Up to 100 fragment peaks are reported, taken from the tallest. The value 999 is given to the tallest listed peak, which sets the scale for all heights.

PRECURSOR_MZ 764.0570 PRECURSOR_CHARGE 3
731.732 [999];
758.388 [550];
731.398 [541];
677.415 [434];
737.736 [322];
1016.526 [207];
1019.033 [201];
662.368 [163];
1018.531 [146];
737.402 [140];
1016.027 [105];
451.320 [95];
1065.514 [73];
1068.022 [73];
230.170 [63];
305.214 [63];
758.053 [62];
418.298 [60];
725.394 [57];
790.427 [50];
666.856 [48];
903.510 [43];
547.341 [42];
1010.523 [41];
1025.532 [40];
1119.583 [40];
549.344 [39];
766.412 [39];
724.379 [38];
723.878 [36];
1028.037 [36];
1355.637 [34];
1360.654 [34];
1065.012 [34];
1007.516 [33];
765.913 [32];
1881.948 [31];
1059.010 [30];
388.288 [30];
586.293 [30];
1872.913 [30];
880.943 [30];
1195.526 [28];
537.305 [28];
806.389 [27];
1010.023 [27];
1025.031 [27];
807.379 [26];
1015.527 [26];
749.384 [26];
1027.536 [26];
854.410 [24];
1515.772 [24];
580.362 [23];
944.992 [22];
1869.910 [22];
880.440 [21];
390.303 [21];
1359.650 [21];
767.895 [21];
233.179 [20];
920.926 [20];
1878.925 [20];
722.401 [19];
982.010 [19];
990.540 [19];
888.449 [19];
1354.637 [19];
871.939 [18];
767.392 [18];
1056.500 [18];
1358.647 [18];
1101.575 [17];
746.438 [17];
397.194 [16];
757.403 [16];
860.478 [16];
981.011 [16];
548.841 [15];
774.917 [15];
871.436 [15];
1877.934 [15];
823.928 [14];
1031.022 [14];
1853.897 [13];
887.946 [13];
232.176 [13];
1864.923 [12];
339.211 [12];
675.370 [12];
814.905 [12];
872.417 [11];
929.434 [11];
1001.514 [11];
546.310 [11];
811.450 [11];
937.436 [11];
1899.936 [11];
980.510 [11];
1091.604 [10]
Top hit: [TMTpro]-LEDQLSEGRNS[Phospho]PEK[TMTpro]
Confidence: 0.99
Runners-up: none close
PTMs: a TMTpro tag on the N-terminus, phosphorylation on S11 and a TMTpro tag on K14; Calculated mass: 2289.1499 Da; Matched intensity: 59%; Organism: Homo sapiens; Observed mass: 2289.149 Da; Order not fixed by the main ion series: G8-R9
Interpreted peaks:
451.32: y(1)+
580.36: y(2)+
677.42: y(3)+
339.21: y(3)++
586.29: y(7)++
814.91: y(11)++
872.42: y(12)++
418.30: b(1)+
547.34: b(2)+
662.37: b(3)+
790.43: b(4)+
903.51: b(5)+
990.54: b(6)+
1119.58: b(7)+
666.86: b(9)++
723.88: b(10)++
807.38: b(11)++
746.44: y(4)-H3PO4+
860.48: y(5)-H3PO4+
537.31: y(7)-H3PO4++
765.91: y(11)-H3PO4++
806.39: y(11)-NH3++
887.95: y(13)-H3PO4++
1101.58: b(7)-H2O+
1515.77: b(11)-H3PO4+
871.44: b(13)-H3PO4++
390.30: a(1)+
731.40: precursor-H3PO4+++
758.05: precursor-H2O+++
758.39: precursor-NH3+++
305.21: cleaved tag
724.38: b(10)++ iso1
731.73: precursor-H3PO4+++ iso1
766.41: y(11)-H3PO4++ iso1
871.94: b(13)-H3PO4++ iso1
888.45: y(13)-H3PO4++ iso1

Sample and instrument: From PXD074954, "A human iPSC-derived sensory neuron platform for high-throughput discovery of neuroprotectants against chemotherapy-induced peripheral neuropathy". The specimen is from Homo sapiens. Experimental condition: run type: fraction series; extract: Fe-NTA phosphopeptide enrichment; fraction: 23. Digestion was done with trypsin. Spectra from Orbitrap Ascend, fragmentation method HCD.